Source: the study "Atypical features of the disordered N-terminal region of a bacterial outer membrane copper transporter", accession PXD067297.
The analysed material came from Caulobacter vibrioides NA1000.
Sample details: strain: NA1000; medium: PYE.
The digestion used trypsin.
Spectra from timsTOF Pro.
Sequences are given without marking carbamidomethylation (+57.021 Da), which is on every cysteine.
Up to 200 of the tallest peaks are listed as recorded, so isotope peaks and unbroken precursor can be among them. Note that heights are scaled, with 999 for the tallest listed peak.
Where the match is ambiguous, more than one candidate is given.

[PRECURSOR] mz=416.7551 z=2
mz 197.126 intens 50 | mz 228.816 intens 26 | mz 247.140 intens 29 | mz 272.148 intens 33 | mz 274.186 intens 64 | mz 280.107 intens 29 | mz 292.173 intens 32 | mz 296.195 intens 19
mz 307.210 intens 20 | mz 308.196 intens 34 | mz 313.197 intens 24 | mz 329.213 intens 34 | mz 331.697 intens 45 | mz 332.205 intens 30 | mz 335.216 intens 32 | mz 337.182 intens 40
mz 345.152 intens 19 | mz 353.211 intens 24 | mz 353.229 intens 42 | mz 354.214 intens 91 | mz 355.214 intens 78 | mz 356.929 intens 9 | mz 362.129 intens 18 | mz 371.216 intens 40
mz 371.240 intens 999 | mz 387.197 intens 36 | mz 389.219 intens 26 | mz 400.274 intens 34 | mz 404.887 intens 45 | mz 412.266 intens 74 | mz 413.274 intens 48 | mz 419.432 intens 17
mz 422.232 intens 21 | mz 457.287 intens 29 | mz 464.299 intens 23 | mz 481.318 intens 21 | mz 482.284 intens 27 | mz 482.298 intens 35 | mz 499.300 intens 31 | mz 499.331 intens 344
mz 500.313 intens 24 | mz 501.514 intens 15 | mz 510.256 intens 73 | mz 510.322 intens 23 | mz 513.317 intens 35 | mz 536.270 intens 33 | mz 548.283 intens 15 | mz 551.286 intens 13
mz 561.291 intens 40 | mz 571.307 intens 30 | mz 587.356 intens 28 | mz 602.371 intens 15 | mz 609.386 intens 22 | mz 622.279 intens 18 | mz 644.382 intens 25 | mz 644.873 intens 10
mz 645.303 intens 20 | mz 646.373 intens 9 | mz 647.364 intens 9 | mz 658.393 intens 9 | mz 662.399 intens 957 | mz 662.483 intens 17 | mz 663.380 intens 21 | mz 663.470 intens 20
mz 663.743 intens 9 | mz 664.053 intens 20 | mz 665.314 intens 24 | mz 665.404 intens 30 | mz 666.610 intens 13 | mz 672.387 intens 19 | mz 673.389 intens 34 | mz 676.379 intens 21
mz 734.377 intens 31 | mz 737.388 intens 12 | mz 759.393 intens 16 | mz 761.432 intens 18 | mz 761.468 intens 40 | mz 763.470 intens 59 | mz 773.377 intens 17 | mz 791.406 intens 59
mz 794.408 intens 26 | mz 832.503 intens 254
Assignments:
int PV: 197.126
y2: 274.186
y5++: 331.697
y3-H2O: 353.229
y3-NH3: 354.214
y3: 371.240
int YKP: 389.219
y4-NH3: 482.298
y4: 499.331
b6: 658.393
y5: 662.399
y6: 761.468
parent: 832.503
Candidate: AVYKPVR
Match confidence: secure
Lower-ranked matches: none close
Mods: none | Monoisotopic mass: 831.4967 Da | Error: -1.2 ppm | Bonds covered: 6 of 6 | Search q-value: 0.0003 | Protein: Polyferredoxin protein fixG (fixG, A0A0H3C861) | Protein positions: 348-354 | Neutral mass: 831.496 Da | Stretches of unproven order: none
Further peaks fit a co-eluting peptide: KVDIDYTHKK (3+), giving y3 412.266, y4 513.317, b5 571.307, y5 676.379, y6 791.406